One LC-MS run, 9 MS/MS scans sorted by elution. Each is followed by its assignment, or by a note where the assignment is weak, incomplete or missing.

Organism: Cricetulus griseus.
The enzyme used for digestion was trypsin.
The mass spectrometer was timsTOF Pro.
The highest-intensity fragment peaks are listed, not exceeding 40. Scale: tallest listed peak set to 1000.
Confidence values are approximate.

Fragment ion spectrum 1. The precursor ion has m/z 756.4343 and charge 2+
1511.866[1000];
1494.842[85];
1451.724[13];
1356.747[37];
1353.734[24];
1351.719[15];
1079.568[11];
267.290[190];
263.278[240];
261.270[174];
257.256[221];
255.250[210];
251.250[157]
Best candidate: [+304.2071]-EREENVK[+304.2071] (prob. 0.60)
Fragment annotation: 1511.87: precursor

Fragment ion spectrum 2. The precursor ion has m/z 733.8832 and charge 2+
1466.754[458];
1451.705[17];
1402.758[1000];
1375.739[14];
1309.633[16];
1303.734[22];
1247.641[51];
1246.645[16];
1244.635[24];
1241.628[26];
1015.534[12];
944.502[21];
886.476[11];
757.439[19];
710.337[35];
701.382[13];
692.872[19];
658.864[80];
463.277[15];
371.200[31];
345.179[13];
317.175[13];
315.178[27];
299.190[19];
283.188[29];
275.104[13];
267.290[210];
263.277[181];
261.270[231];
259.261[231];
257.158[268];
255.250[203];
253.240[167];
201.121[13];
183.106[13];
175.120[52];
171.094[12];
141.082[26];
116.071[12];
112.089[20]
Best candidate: [+304.2071]-M[+15.9949]EEVQAANVR (prob. 0.90)
Fragment annotation: 112.09: Imm-R-NH3, 175.12: y(1), 257.16: y(2)-NH3, 371.20: y(3)-NH3, 710.34: b(3), 757.44: y(7), 886.48: y(8), 944.50: b(6)-CH4SO, 1015.53: y(9)

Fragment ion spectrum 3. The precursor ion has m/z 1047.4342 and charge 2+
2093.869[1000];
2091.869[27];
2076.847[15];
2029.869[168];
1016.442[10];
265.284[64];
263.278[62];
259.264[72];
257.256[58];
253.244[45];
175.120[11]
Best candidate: [+304.2071]-GDC[+57.0215]VEC[+57.0215]M[+15.9949]AC[+57.0215]SDNTVR (prob. 0.60)
Fragment annotation: 175.12: y(1), 2093.87: precursor

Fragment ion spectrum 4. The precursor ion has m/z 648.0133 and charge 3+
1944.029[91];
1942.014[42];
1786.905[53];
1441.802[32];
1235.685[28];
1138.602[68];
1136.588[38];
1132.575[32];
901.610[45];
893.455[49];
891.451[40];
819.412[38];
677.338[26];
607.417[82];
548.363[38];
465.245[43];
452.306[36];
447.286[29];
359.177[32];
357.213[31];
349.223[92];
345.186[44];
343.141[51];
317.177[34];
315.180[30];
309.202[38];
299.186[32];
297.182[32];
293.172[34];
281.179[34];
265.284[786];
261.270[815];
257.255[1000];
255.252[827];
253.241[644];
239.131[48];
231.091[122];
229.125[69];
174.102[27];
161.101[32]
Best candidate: [+304.2071]-C[+57.0215]IEENNGVDK[+304.2071]R (prob. 0.55); or [+304.2071]-C[+57.0215]LEENNGVDK[+304.2071]R (prob. 0.35)
The I/L forms fit the peaks equally well.
Fragment annotation, taking the likeliest candidate: 465.25: b(1), 607.42: y(2), 1235.69: y(8)

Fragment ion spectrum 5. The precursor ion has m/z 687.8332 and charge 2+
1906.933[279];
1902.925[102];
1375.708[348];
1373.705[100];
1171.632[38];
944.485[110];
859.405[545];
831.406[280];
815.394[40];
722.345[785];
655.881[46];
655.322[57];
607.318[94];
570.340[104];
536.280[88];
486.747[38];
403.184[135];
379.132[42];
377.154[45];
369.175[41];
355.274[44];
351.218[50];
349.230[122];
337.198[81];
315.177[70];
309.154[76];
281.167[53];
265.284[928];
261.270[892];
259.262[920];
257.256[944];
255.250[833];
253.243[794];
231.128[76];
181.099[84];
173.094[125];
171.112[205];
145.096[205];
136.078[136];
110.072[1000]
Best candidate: [+304.2071]-C[+57.0215]AADHLPTAD (prob. 0.99)
Fragment annotation: 110.07: Imm-H, 403.18: y(4), 486.75: b(6)²⁺, 536.28: b(2), 607.32: b(3), 722.35: b(4), 831.41: a(5), 859.41: b(5)

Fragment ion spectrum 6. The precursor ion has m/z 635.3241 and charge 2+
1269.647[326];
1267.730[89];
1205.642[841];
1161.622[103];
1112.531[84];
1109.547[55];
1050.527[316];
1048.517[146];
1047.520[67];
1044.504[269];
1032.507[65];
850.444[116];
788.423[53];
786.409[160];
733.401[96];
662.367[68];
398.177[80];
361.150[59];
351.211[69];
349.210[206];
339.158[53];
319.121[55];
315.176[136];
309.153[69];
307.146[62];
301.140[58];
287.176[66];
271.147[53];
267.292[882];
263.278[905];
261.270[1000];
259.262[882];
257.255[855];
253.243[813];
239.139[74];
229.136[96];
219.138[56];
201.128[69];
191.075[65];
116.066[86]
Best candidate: [+304.2071]-DLEAM[+15.9949]SQR (prob. 0.90)
Fragment annotation: 662.37: b(3), 733.40: b(4), 786.41: y(7)-CH4SO, 1269.65: precursor

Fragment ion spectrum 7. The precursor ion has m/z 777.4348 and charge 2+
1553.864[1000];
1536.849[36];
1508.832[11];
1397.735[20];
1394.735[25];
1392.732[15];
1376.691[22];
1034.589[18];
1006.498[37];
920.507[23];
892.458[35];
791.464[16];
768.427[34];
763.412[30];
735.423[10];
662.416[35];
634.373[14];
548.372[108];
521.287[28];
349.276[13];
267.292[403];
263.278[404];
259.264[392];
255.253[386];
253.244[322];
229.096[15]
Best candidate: [+304.2071]-TDLEENPK[+304.2071] (prob. 0.90)
Fragment annotation: 521.29: b(2), 548.37: y(2), 634.37: b(3), 662.42: y(3), 735.42: a(4), 763.41: b(4), 768.43: precursor-H2O²⁺, 791.46: y(4), 892.46: b(5), 920.51: y(5), 1006.50: b(6), 1553.86: precursor

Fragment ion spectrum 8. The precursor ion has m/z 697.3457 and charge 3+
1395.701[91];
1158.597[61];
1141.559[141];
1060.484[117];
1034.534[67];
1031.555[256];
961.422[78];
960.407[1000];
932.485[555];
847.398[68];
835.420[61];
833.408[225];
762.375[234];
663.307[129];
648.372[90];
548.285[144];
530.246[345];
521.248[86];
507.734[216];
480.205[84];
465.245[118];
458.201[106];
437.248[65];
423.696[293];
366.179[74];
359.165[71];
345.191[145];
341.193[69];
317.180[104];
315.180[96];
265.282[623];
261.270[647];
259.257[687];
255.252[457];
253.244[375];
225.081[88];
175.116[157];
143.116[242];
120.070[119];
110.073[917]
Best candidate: [+304.2071]-C[+57.0215]HEDNVVVAVDSATNR (prob. 0.99)
Fragment annotation: 110.07: Imm-H, 175.12: y(1), 366.18: b(3)²⁺, 423.70: b(4)²⁺, 437.25: a(1), 465.25: b(1), 521.25: b(6)-H2O²⁺, 530.25: b(6)²⁺, 548.29: y(5), 663.31: y(6), 762.38: y(7), 833.41: y(8), 932.49: y(9), 960.41: b(5), 1031.56: y(10)

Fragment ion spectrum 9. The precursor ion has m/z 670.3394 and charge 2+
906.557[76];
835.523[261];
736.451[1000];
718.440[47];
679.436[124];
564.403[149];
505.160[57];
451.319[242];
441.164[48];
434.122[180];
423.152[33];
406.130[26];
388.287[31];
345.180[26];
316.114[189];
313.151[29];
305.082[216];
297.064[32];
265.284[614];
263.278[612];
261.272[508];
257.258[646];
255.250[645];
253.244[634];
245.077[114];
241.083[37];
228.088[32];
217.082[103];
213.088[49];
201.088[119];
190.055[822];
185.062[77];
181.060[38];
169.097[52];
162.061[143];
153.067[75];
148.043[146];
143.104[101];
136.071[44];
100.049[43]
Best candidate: [+42.0106]-M[+15.9949]DEAVGDLK[+304.2071] (prob. 0.99)
Fragment annotation: 162.06: a(1), 190.06: b(1), 241.08: b(2)-CH4SO, 305.08: b(2), 316.11: int. DEA, 406.13: a(3), 434.12: b(3), 441.16: b(4)-CH4SO, 451.32: y(1), 505.16: b(4), 564.40: y(2), 679.44: y(3), 718.44: y(4)-H2O, 736.45: y(4), 835.52: y(5), 906.56: y(6)